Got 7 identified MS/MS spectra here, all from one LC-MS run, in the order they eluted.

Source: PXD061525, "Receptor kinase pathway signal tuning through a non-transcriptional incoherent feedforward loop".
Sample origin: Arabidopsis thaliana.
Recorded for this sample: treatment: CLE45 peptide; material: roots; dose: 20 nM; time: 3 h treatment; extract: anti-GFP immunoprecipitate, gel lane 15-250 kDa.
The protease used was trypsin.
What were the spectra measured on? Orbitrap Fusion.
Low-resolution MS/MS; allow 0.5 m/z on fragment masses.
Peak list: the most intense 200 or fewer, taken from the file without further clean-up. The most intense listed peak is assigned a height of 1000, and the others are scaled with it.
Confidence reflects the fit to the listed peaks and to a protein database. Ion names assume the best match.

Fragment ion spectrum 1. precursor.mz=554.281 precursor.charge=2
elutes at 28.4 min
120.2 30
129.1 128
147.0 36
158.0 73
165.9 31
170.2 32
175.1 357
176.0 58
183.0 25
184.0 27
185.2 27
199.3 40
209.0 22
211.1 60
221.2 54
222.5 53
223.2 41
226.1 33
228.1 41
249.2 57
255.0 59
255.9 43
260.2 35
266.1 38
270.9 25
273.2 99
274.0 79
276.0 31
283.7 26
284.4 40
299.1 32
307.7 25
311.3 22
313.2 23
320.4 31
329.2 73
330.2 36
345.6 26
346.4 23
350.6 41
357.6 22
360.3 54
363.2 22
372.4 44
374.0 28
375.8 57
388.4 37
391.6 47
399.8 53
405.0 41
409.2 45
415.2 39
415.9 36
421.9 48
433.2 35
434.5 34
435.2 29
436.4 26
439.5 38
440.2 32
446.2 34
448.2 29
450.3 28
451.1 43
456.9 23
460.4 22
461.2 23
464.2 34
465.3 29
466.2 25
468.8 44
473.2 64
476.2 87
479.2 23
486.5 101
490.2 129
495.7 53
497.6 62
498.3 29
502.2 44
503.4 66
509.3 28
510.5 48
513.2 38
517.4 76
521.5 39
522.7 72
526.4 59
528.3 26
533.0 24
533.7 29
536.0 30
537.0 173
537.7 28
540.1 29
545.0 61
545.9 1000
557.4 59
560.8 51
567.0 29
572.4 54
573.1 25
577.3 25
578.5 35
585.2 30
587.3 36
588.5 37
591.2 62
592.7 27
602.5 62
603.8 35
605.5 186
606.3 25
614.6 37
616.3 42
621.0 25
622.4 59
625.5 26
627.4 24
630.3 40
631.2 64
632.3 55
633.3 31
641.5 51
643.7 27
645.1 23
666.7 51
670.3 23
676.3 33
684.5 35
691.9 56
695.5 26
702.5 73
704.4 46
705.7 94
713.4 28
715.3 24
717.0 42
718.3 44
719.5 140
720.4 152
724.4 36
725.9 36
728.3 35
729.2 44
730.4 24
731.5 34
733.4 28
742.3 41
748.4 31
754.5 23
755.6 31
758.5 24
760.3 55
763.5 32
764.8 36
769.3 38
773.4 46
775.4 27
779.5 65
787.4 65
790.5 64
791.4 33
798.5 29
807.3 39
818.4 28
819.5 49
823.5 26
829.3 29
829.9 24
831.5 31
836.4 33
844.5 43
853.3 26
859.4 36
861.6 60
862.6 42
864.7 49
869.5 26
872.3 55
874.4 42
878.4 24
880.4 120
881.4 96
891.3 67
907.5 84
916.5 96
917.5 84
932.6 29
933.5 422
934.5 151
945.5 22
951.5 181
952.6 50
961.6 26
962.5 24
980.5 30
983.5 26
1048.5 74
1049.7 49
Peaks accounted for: 175.1: y1; 880.4: y7; 951.5: y8; 329.2: b3; 605.5: b5; 719.5: b6; 933.5: b8; 273.2: y2-17; 211.1: b2-17; 587.3: b5-18; 916.5: b8-17; 129.1: a1; 476.2: b4 or y8^2; 606.3: b5 iso1; 934.5: b8 iso1; 952.6: y8 iso1
Ranking:
  RATFENVDR - 99%

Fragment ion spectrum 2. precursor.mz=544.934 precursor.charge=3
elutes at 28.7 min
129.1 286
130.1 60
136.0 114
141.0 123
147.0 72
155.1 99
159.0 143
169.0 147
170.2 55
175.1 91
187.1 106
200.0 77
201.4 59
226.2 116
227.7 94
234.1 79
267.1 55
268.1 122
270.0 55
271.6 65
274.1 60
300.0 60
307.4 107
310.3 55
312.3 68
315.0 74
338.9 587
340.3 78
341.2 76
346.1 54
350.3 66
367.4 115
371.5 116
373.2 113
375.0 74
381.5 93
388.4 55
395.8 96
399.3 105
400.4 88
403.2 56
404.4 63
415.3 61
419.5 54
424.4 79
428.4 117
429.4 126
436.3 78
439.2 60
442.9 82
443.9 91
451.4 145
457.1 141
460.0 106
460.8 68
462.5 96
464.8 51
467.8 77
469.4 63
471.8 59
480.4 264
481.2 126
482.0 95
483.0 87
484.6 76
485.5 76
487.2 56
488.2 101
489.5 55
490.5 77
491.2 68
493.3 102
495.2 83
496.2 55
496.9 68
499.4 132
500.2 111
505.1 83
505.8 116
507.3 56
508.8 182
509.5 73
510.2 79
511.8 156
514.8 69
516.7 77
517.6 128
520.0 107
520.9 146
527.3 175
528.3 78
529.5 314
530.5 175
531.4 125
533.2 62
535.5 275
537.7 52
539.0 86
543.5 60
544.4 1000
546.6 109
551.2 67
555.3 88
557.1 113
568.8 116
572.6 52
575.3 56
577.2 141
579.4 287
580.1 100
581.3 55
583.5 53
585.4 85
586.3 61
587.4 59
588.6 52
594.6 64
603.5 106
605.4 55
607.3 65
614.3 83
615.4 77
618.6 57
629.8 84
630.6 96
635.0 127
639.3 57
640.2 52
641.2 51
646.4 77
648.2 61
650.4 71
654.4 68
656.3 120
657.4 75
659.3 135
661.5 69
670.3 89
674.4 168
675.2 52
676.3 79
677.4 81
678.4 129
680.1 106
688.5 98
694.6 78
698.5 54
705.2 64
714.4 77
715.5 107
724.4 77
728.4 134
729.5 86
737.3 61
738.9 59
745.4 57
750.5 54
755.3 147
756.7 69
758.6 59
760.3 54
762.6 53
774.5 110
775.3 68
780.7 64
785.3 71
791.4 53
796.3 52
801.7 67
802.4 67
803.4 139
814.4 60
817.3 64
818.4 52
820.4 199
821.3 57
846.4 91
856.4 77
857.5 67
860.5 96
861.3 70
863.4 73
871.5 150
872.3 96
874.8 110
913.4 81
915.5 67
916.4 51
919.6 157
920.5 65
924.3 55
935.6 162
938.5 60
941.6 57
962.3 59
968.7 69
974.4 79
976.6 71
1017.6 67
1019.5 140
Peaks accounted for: 147.0: y1; 527.3: y4; 656.3: y5; 755.3: y6; 856.4: y7; 1019.5: y8; 187.1: b2; 614.3: b6; 129.1: y1-18; 480.4: b9-18^2; 136.0: Imm-Y; 528.3: y4 iso1
Ranking:
  GEADKIYTVEHNEK - 95%

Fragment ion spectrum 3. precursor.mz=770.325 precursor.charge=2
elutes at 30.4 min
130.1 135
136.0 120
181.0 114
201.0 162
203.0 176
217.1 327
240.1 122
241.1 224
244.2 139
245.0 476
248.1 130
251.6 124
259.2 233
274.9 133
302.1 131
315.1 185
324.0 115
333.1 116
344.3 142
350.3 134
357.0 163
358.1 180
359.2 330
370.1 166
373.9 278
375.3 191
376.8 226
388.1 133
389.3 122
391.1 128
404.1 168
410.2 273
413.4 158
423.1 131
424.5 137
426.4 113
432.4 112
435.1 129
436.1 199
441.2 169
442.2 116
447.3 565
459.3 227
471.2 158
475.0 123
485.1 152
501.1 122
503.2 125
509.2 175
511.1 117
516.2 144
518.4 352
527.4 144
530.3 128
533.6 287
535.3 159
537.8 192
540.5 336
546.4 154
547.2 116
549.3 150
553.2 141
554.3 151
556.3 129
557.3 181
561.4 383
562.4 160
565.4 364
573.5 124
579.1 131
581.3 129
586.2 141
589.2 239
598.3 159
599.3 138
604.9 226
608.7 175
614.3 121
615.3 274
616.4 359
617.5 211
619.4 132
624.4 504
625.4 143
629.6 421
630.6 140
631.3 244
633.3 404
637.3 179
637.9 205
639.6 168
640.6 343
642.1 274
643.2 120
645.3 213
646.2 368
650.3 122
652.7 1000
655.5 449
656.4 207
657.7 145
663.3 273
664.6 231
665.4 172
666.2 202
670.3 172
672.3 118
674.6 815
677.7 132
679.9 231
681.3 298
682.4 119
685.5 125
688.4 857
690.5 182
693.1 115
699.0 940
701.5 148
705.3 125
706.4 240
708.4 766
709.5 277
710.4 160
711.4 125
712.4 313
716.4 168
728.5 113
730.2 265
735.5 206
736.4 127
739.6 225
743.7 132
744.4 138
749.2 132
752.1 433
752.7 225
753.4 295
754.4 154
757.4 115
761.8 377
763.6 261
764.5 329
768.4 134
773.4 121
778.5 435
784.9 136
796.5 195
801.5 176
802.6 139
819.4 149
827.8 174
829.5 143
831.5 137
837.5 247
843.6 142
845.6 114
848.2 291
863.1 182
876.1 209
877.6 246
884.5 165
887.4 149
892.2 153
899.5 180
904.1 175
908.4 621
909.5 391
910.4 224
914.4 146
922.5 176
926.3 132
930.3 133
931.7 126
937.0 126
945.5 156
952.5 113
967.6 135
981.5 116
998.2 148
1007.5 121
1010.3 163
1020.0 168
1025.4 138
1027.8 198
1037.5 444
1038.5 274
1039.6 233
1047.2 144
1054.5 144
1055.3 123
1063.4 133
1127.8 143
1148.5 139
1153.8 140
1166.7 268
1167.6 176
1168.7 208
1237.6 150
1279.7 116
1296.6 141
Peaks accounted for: 447.3: y4; 561.4: y5; 708.4: y6; 837.5: y7; 908.4: y8; 1037.5: y9; 245.0: b2; 503.2: b4; 217.1: a2; 562.4: y5 iso1; 709.5: y6 iso1; 909.5: y8 iso1; 1038.5: y9 iso1
Ranking:
  DEEEEAEFNAQTK - 99%

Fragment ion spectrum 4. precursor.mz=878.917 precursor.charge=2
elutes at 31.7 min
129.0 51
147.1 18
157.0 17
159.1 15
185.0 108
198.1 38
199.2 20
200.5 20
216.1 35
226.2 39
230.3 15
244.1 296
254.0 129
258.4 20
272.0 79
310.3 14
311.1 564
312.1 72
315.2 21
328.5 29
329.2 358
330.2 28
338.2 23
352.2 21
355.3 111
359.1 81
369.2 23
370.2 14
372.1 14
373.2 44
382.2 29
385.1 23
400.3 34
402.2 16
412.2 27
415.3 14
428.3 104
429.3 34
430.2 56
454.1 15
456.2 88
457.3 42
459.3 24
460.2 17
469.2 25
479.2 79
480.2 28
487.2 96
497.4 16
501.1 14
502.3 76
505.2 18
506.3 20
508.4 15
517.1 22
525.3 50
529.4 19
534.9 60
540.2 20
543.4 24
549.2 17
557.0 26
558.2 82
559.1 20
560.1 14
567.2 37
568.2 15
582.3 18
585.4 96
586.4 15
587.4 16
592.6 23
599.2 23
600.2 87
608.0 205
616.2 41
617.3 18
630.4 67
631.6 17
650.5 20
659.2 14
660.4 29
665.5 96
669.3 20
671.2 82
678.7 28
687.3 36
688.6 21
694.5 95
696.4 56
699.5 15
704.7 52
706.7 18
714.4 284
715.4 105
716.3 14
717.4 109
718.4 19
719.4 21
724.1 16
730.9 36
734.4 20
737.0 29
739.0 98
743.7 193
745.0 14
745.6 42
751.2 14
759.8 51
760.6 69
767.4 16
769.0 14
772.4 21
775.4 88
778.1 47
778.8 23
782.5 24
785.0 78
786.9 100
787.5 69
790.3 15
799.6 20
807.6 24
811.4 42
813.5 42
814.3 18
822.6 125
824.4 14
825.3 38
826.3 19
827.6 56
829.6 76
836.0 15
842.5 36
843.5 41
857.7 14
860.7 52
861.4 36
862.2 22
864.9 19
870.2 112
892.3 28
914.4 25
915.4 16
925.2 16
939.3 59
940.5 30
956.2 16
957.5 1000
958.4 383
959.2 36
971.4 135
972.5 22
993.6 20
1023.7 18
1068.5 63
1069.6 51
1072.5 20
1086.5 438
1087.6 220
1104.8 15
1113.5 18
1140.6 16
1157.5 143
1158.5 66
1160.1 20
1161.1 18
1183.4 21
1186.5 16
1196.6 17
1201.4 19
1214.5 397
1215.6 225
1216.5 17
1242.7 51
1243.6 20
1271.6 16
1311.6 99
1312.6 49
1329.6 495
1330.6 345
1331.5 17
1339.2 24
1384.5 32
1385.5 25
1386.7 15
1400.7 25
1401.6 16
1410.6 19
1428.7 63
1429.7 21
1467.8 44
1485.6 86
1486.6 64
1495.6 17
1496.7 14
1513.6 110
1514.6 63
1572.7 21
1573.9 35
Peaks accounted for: 630.4: y5; 487.2: y8^2; 1428.7: y13; 216.1: b2; 329.2: b3; 400.3: b4; 714.4: b7; 842.5: b9; 971.4: b10; 198.1: b2-18; 311.1: b3-18; 382.2: b4-18; 696.4: b7-18; 558.2: a6; 870.2: precursor-18^2; 631.6: y5 iso1; 715.4: b7 iso1; 1429.7: y13 iso1
Ranking:
  SQLAEGQAGERPPEC[Carbamidomethyl]K - 85%

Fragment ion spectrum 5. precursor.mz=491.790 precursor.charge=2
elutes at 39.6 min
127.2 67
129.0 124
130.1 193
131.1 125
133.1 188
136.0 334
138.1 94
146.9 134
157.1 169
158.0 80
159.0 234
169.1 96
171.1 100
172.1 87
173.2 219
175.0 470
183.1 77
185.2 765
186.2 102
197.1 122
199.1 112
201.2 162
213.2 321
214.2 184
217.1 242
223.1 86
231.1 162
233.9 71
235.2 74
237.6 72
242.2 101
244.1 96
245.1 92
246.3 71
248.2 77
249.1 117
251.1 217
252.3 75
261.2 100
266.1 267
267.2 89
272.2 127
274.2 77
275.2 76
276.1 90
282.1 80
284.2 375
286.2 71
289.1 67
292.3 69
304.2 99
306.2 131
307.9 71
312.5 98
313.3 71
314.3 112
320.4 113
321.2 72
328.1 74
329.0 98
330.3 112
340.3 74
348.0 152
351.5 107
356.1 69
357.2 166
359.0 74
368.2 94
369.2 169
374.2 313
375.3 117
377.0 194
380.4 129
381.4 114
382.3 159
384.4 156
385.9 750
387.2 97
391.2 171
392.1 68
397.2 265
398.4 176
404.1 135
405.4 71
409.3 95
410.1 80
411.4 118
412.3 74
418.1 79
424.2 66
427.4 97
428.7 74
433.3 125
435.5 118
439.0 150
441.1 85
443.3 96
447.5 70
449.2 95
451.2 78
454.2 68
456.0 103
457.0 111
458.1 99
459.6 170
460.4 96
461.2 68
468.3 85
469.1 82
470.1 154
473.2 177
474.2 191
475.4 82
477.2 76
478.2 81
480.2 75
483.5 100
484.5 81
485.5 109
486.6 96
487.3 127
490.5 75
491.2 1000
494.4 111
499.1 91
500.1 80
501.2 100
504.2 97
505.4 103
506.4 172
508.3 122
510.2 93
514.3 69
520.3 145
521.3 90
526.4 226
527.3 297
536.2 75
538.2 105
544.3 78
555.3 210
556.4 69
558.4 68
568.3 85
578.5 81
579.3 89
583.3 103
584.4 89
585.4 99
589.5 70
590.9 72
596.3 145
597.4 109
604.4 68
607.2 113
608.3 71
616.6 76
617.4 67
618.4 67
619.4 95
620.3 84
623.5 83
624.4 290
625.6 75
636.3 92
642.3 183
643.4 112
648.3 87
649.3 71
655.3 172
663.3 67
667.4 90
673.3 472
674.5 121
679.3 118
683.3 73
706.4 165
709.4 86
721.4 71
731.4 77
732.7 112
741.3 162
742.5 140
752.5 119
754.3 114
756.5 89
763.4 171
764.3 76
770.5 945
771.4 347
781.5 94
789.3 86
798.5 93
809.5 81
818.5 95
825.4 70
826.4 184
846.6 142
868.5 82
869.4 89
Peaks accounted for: 284.2: y2; 397.2: y3; 526.4: y4; 673.3: y5; 770.5: y6; 385.9: y6^2; 213.2: b2; 266.1: y2-18; 292.3: b3-18; 568.3: b5-18; 818.5: b7-18; 185.2: a2; 674.5: y5 iso1; 771.4: y6 iso1
Ranking:
  IVPFELHK - 99%

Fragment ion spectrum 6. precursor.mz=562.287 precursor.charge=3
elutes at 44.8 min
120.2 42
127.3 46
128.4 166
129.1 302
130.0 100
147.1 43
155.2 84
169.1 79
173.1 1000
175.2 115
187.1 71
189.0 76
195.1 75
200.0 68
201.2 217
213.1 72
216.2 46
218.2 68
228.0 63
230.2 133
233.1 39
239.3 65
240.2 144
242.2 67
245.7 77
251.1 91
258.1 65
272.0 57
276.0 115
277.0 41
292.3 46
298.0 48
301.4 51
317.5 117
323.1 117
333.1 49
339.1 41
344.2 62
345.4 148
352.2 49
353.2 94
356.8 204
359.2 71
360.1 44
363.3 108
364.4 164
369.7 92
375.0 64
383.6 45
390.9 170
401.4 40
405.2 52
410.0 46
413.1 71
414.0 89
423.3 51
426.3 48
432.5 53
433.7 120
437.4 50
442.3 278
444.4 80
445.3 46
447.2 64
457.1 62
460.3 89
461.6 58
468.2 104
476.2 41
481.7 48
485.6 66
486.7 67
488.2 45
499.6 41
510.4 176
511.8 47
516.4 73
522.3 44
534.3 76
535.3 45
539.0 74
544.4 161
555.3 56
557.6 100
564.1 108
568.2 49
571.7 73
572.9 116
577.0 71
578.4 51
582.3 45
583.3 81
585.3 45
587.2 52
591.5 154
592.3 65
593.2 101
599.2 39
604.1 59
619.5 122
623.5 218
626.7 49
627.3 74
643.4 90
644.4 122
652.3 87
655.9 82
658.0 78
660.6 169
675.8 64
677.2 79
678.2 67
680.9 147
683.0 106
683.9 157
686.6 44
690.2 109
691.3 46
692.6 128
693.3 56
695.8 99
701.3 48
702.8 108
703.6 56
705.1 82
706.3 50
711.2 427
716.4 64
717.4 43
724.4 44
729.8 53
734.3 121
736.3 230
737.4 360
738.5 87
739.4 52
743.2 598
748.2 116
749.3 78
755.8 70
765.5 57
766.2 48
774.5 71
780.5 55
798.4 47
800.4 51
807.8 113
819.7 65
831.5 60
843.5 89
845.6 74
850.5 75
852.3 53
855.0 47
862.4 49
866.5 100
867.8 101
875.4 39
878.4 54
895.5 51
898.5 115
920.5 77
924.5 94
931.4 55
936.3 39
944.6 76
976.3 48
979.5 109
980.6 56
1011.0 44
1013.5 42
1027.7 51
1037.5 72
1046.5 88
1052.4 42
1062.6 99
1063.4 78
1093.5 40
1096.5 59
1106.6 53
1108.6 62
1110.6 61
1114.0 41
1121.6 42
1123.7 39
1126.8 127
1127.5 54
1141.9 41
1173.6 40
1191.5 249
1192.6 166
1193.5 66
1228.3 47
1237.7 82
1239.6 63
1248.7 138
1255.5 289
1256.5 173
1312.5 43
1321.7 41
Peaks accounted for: 147.1: y1; 363.3: y3; 510.4: y4; 623.5: y5; 737.4: y6; 866.5: y7; 433.7: y7^2; 979.5: y8; 1255.5: y10; 692.6: y11^2; 743.2: y12^2; 201.2: b2; 1062.6: b9; 129.1: y1-18; 173.1: a2; 120.2: Imm-F; 738.5: y6 iso1; 980.6: y8 iso1; 1256.5: y10 iso1
Ranking:
  TVTKEM[Oxidation]LENLFSEK - 99%

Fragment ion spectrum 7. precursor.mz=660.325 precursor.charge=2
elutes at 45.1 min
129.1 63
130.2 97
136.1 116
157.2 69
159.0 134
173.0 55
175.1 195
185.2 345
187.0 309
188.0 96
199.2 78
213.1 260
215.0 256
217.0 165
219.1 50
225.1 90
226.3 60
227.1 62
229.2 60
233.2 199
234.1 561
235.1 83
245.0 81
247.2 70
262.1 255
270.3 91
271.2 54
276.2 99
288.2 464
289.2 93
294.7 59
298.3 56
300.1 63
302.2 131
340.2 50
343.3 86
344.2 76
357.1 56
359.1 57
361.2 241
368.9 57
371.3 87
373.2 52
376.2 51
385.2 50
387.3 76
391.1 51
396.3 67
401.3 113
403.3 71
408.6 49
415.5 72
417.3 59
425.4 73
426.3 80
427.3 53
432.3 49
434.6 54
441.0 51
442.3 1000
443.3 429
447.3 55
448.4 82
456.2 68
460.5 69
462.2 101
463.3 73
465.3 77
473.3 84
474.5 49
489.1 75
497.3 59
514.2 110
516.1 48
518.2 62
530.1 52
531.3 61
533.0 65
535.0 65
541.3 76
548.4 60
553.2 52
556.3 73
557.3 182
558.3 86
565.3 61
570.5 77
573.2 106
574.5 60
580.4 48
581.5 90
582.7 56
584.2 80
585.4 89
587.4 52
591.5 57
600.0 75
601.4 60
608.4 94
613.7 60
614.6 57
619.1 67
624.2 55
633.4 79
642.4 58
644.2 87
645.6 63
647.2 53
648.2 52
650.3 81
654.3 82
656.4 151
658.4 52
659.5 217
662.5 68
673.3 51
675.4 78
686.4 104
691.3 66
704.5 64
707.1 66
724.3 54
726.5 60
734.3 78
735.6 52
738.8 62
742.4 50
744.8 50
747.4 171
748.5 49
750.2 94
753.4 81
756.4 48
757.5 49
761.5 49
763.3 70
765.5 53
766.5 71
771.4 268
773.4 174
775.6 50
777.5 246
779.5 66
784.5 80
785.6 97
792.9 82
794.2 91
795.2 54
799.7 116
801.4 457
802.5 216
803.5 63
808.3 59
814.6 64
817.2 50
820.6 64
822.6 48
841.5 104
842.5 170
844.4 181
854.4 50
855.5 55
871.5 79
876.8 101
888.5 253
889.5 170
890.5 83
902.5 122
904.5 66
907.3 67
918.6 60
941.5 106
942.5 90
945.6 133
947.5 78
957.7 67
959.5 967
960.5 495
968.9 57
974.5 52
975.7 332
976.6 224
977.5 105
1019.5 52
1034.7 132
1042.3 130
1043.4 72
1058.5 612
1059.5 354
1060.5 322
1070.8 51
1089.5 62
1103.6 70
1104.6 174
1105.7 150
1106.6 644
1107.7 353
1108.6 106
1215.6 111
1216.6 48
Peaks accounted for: 175.1: y1; 442.3: y4; 557.3: y5; 656.4: y6; 771.4: y7; 902.5: y8; 959.5: y9; 1058.5: y10; 262.1: b2; 361.2: b3; 763.3: b7; 753.4: y7-18; 245.0: b2-17; 343.3: b3-18; 531.3: b5-18; 647.2: b6-17; 234.1: a2; 558.3: y5 iso1; 960.5: y9 iso1; 1059.5: y10 iso1
Ranking:
  NFVGMDVDPVAR - 99%